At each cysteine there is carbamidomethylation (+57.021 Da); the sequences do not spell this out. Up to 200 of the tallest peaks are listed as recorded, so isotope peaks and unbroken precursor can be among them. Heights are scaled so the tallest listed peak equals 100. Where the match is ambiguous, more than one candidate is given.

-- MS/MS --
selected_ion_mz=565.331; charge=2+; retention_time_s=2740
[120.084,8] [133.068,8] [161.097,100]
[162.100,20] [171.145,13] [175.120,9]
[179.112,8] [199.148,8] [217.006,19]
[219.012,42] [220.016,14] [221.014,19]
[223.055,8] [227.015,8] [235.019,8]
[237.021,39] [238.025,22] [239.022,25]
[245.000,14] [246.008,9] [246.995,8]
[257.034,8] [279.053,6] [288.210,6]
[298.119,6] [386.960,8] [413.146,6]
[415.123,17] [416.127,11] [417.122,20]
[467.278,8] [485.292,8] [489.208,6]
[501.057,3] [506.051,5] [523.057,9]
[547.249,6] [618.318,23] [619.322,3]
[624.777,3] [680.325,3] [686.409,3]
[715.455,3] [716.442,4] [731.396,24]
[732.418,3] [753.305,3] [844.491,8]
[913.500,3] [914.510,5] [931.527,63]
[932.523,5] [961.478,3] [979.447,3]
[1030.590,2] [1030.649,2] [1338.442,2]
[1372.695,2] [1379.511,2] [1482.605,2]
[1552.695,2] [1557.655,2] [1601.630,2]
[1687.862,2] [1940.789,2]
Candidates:
- VVSLLSNEIR - near certain
Elemental formula: C49H88N14O16
Theoretical neutral mass: 1128.6503 Da
Explained intensity: 21%
Cleavages seen: 6 of 9
Observed mass: 1128.647 Da
Annotation: 175.120 y1+, 618.318 y5+, 731.396 y6+, 844.491 y7+, 931.527 y8+, 1030.590 y9+, 199.148 b2+, 913.500 y8-H2O+, 914.510 y8-NH3+, 619.322 y5+ isotope, 932.523 y8+ isotope

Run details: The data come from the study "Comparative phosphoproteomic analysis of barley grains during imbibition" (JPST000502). The protease here was trypsin. Acquisition instrument: TripleTOF 5600.